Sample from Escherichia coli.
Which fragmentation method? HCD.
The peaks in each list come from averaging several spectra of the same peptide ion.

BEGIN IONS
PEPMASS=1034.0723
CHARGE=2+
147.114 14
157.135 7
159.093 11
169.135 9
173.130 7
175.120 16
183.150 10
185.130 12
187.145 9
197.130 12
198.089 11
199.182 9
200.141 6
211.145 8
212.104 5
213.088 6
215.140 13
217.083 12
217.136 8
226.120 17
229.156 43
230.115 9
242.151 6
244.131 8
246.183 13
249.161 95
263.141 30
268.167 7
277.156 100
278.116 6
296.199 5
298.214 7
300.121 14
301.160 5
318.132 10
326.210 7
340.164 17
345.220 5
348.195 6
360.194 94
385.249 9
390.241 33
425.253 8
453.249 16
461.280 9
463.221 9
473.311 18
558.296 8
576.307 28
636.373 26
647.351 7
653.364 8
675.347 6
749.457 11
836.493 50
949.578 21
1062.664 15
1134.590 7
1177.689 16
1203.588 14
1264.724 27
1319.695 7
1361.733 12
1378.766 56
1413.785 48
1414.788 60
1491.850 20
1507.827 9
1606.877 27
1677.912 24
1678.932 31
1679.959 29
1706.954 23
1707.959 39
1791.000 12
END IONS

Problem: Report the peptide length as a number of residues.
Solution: Residues: 18.

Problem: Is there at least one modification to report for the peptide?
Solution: None to report.

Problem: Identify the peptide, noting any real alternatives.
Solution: YILADINSDLISLYNIVK - 0.99

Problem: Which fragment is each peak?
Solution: 147.114 y1; 157.135 internal LA-CO; 185.130 internal LA; 229.156 y2-NH3; 246.183 y2; 249.161 a2; 277.156 b2; 278.116 internal YN; 298.214 internal ILA; 390.241 b3; 461.280 b4; 473.311 y4; 558.296 b5-H2O; 576.307 b5; 636.373 y5; 749.457 y6; 836.493 y7; 949.578 y8; 1062.664 y9; 1177.689 y10; 1264.724 y11; 1361.733 y12-NH3; 1378.766 y12; 1491.850 y13; 1606.877 y14; 1677.912 y15; 1678.932 y15 13C; 1679.959 y15 13C2; 1791.000 y16